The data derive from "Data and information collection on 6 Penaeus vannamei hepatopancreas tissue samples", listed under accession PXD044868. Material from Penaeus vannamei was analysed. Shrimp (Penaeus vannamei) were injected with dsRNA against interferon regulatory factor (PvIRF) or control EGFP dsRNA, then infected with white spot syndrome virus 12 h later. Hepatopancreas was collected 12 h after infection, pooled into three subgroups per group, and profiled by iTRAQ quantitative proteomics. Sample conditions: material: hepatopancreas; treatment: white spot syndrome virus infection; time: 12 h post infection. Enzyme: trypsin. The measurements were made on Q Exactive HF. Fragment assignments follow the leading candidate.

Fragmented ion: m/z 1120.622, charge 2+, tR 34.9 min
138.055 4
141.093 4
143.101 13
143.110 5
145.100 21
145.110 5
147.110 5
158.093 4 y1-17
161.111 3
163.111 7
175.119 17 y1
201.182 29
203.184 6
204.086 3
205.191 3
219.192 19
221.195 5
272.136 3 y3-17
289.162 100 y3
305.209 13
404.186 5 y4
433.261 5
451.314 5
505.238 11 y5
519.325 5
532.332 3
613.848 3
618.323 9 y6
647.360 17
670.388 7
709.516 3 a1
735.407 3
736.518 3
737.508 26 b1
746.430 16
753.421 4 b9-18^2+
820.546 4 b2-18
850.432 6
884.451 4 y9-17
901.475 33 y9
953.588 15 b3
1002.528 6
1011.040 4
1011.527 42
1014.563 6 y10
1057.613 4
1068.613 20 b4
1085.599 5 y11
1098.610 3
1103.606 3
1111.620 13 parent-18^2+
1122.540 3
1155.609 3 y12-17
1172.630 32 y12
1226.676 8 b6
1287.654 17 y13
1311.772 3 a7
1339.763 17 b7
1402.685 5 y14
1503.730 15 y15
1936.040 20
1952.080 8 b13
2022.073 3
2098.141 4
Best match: [iTRAQ8plex]-K[iTRAQ8plex]TDDSALPSVITDGGR, near certain
Elemental formula: C81[13C]14H162N26[15N]2O33
Bonds covered: 12 of 15
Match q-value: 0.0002
Taxon: Penaeus vannamei